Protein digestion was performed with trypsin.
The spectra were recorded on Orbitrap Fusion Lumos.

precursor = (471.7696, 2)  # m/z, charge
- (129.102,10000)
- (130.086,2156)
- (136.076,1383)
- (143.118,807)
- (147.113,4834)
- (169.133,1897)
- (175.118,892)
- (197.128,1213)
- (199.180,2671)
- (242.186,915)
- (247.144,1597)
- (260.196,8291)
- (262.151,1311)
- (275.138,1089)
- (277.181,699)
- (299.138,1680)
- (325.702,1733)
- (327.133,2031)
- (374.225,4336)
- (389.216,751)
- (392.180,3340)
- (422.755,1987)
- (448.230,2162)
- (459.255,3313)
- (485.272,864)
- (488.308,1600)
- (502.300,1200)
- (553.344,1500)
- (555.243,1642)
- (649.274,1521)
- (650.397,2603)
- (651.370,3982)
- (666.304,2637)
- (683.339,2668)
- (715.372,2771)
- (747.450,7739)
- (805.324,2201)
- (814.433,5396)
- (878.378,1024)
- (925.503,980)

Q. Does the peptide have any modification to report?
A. Negative.

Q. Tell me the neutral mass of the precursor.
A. By the relation M = (m/z − 1.00728) × 2, M is 941.525 Da.

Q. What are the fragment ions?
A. 147.113 y(1) | 260.196 y(2) | 488.308 y(4) | 651.370 y(5) | 814.433 y(6) | 683.339 b(5) | 129.102 y(1)-H2O | 130.086 y(1)-NH3 | 242.186 y(2)-H2O | 275.138 b(2)-NH3 | 392.180 int(YLD) | 555.243 int(YYLD) | 136.076 Y immonium

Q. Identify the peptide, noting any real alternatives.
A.
* KYYLDLK	0.99

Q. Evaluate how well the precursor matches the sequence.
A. theoretical_mz=471.7684; error=+2.6 ppm.